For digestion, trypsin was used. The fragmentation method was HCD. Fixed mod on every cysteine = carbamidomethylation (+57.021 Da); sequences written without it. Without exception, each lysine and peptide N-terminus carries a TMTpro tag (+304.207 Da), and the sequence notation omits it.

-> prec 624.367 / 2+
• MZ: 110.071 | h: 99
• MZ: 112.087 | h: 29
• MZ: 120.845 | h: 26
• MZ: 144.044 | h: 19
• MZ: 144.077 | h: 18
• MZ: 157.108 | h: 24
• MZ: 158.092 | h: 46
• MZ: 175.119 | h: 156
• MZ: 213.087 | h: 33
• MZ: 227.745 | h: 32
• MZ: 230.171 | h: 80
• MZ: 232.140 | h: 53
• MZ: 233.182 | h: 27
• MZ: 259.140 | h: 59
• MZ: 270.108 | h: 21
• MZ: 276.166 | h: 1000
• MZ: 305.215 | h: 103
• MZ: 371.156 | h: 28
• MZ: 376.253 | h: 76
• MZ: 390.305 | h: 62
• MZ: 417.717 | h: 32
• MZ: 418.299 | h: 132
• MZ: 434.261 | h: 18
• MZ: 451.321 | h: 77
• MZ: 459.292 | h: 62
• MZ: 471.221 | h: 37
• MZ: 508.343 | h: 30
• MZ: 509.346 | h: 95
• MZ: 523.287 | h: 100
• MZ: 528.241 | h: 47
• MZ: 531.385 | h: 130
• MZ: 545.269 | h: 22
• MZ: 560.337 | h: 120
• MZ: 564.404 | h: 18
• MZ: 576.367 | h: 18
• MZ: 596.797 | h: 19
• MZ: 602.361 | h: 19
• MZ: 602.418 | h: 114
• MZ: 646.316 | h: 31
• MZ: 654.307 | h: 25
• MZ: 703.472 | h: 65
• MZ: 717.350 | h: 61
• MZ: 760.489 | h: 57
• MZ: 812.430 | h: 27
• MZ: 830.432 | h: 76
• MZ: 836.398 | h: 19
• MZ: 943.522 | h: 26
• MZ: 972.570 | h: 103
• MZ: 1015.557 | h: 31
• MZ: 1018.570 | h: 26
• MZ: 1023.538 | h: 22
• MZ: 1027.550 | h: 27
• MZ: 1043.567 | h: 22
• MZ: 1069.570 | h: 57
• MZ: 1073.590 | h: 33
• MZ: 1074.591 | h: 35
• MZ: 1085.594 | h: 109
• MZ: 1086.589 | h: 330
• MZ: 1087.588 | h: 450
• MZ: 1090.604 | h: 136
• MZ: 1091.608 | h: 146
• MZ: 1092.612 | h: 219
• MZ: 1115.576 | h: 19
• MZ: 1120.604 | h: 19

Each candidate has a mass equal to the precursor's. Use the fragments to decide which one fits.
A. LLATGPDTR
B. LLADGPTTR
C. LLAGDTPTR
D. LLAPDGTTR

A (LLATGPDTR). For the b and y ions, the match counts are 12 for A, 9 for B, 9 for C and 9 for D.

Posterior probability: 99%
Assigned peaks: {"112.087": "imm. R-NH3", "157.108": "y1-H2O+", "158.092": "y1-NH3+", "175.119": "y1+", "213.087": "int PD", "259.140": "y2-NH3+", "270.108": "int GPD", "276.166": "y2+", "305.215": "intact tag", "371.156": "int TGPD", "390.305": "a1+", "418.299": "b1+", "471.221": "y4-NH3+", "528.241": "y5-NH3+", "531.385": "b2+", "545.269": "y5+", "602.418": "b3+", "646.316": "y6+", "703.472": "b4+", "717.350": "y7+", "760.489": "b5+", "812.430": "y8-H2O+", "830.432": "y8+", "972.570": "b7+"}